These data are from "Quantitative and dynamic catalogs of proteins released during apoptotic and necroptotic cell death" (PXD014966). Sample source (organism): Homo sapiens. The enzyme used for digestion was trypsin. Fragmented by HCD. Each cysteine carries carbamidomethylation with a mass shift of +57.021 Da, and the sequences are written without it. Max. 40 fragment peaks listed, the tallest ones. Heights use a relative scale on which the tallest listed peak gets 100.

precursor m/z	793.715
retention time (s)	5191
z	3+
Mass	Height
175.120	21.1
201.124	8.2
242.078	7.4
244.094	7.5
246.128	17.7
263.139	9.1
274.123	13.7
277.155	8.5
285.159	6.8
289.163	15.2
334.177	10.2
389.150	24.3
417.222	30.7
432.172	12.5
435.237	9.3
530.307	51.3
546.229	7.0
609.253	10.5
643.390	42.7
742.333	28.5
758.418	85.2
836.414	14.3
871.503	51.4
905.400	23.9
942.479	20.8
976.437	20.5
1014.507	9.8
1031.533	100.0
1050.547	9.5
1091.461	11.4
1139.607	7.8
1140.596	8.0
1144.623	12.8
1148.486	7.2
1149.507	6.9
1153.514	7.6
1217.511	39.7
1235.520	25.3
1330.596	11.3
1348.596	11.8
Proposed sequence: M[Oxidation]FHPNVYADGSICLDILQNR (prob. 0.99)
PTMs: oxidation on M1
Calculated mass: 2378.1147 Da
Backbone bonds with an ion: 15 of 19
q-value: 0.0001
Observed mass: 2378.123 Da
Residues the ladder does not order: M1-H3, P4-V6
Identified fragments:
175.120: y1
201.124: internal SI
244.094: internal ADG
246.128: internal IC-CO
263.139: internal VY
274.123: internal IC
289.163: y2
334.177: internal VYA
389.150: internal CLD
417.222: y3
432.172: b3
530.307: y4
609.253: b11-H2O²⁺
643.390: y5
742.333: b6
758.418: y6
871.503: y7
905.400: b7
976.437: b8
1014.507: y8-NH3
1031.533: y8
1091.461: b9
1144.623: y9
1148.486: b10
1217.511: b11-H2O
1235.520: b11
1330.596: b12-H2O
1348.596: b12